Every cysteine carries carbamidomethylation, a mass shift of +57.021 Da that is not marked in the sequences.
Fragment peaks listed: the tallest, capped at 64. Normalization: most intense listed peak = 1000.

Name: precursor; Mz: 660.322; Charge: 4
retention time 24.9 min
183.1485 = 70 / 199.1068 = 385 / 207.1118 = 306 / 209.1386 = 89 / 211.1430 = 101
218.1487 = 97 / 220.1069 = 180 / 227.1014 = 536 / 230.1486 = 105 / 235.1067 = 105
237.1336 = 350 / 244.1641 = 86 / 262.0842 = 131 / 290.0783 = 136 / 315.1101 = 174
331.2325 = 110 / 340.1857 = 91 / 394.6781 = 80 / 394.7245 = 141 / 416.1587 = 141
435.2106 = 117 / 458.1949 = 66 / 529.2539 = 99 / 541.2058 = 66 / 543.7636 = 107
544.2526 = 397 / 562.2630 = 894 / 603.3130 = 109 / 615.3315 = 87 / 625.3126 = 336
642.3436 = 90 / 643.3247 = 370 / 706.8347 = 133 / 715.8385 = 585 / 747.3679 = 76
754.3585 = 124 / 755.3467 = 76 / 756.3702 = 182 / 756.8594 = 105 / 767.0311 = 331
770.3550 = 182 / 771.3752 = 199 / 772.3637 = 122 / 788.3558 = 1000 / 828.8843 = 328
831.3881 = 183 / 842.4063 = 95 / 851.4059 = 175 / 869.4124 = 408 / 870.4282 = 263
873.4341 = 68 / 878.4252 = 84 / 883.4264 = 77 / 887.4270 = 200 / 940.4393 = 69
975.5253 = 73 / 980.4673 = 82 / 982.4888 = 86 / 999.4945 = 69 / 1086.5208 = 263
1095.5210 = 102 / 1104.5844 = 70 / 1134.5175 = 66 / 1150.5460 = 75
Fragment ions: 562.2630 -> y5 | 788.3558 -> y7 | 394.6781 -> y7++ | 887.4270 -> y8 | 715.8385 -> y13++ | 828.8843 -> y15++ | 878.4252 -> y16++ | 767.0311 -> y21+++ | 211.1430 -> b2 | 340.1857 -> b3 | 883.4264 -> b8 | 982.4888 -> b9 | 831.3881 -> b23+++ | 230.1486 -> y2-H2O | 544.2526 -> y5-H2O | 770.3550 -> y7-H2O | 869.4124 -> y8-H2O | 435.2106 -> y8-H2O++ | 706.8347 -> y13-H2O++ | 183.1485 -> a2 | 199.1068 -> internal-PE-CO | 227.1014 -> internal-PE | 262.0842 -> internal-CT | 315.1101 -> internal-PGC | 416.1587 -> internal-PGCT | 541.2058 -> internal-PEPGC | 643.3247 -> internal-PGCTKV
Peptide call: IPEPGCTKVPEPGCTKVPEPGCTK
Reliability: 90%
Alternatives: none found
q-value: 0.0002; Protein: Small proline-rich protein 3 (SPRR3, Q9UBC9); Species: Homo sapiens; Measured neutral mass: 2637.259 Da; Order not shown by the fragments: I1-P2, P4-K8, P10-E11, P12-K16, P18-E19, P20-T23

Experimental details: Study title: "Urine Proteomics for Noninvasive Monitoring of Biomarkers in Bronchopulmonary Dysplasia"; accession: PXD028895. Species: Homo sapiens. Cleavage enzyme: trypsin. Instrument: Q Exactive; fragmentation: HCD.